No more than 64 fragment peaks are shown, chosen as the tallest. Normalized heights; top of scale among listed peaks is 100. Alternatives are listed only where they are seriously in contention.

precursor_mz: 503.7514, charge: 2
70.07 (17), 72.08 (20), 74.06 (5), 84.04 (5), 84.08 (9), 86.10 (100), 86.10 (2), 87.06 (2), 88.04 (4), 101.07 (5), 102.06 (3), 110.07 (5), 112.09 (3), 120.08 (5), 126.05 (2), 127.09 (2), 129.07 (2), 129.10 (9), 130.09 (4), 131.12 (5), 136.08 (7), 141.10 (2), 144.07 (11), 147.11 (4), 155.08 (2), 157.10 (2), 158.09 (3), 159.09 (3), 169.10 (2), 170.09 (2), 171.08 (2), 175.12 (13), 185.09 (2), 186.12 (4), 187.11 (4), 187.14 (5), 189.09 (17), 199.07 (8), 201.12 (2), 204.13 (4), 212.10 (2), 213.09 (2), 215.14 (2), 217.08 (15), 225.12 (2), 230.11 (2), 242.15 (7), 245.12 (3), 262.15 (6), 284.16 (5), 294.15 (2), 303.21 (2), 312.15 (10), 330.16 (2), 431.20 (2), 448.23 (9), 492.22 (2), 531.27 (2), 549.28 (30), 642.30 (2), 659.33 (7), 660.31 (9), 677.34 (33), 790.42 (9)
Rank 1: DTIQTWSR (0.99)
Error: +0.3 ppm
Share of listed intensity explained: 68%
Cleavages seen: 6 of 7
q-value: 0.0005
Interpreted peaks: 175.12 -> y1+, 262.15 -> y2+, 448.23 -> y3+, 549.28 -> y4+, 677.34 -> y5+, 790.42 -> y6+, 217.08 -> b2+, 330.16 -> b3+, 158.09 -> y1-NH3+, 245.12 -> y2-NH3+, 431.20 -> y3-NH3+, 531.27 -> y4-H2O+, 659.33 -> y5-H2O+, 660.31 -> y5-NH3+, 199.07 -> b2-H2O+, 312.15 -> b3-H2O+, 88.04 -> a1+, 189.09 -> a2+, 187.14 -> int(TI-CO), 212.10 -> int(QT-H2O), 215.14 -> int(TI), 230.11 -> int(QT), 242.15 -> int(IQ), 74.06 -> T immonium, 84.04 -> Q-NH3 immonium, 86.10 -> L/I immonium, 101.07 -> Q immonium, 112.09 -> R-NH3 immonium, 159.09 -> W immonium

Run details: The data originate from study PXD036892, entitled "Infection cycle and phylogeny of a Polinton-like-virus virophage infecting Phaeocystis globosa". Sample conditions: method: Q Exactive HF. Proteins were proteolysed with trypsin. The fragments were produced by HCD.